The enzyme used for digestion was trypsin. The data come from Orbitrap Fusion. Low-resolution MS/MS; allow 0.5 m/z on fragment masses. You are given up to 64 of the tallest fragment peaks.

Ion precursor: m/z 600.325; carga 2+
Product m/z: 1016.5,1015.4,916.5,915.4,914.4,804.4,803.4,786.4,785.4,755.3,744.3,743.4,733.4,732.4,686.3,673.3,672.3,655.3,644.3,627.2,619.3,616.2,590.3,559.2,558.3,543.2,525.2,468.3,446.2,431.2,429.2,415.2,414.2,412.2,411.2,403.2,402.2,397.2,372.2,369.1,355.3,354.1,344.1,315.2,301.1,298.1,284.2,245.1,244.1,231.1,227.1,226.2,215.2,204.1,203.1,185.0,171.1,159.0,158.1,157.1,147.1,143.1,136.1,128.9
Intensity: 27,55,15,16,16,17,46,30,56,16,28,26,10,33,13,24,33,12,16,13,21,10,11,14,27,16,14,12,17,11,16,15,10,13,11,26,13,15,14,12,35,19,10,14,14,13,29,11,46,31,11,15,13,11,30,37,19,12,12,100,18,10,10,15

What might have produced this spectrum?
AITELNWQPK
Probability: 99%
Also possible: none

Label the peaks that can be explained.
147.1 = y1, 157.1 = a2, 159.0 = imm W, 185.0 = b2, 226.2 = y2-H2O, 244.1 = y2, 354.1 = y3-H2O, 372.2 = y3, 397.2 = b4-H2O, 415.2 = b4, 558.3 = y4, 655.3 = y5-NH3, 672.3 = y5, 785.4 = y6, 786.4 = y6 M+1, 914.4 = y7, 1015.4 = y8, 1016.5 = y8 M+1

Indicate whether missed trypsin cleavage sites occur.
Zero.